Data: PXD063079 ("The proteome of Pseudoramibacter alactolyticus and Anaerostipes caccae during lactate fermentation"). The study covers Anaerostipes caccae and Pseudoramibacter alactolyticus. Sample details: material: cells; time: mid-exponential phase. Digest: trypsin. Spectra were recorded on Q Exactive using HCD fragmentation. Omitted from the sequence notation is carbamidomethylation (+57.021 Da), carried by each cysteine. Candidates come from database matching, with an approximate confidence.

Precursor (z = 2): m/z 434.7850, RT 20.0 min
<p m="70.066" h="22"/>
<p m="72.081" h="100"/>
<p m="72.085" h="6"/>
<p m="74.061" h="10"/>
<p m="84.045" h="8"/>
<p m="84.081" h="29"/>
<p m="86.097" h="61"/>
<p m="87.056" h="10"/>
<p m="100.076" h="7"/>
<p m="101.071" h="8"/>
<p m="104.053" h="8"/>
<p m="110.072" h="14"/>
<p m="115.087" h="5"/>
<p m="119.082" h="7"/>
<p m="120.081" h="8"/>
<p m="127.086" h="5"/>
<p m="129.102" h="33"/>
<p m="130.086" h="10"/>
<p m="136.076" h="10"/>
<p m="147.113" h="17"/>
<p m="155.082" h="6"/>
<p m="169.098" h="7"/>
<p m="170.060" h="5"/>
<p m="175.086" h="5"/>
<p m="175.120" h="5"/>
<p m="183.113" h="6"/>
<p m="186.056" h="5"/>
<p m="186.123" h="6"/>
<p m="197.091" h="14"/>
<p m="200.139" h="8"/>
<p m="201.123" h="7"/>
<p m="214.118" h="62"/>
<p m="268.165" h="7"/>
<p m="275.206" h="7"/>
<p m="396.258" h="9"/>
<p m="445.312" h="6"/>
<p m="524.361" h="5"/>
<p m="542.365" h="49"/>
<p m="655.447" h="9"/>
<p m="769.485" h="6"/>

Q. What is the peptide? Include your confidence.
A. VNLPGLKK - firm, 99%

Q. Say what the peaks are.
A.
147.113 → y1 +K
275.206 → y2 +K
445.312 → y4 +GL
542.365 → y5 +P
655.447 → y6 +L
769.485 → y7 +N
214.118 → b2 +VN
129.102 → y1-H2O
130.086 → y1-NH3
197.091 → b2-NH3
186.123 → a2
127.086 → internal-PG-CO
155.082 → internal-PG
268.165 → internal-LPG
396.258 → internal-PGLK
70.066 → P immonium
72.081 → V immonium
84.081 → K-NH3 immonium
86.097 → L/I immonium
87.056 → N immonium

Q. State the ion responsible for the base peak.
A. The m/z 72.081 peak is V immonium, meaning the immonium ion of valine.

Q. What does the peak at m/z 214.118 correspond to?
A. m/z: 214.118 | Ion: b2 | Description: the first 2 residues (VN), charge 1+

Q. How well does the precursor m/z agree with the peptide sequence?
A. The m/z should be 434.7844 in theory, so the error is +1.4 ppm.

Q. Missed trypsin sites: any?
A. 1 missed, following K7.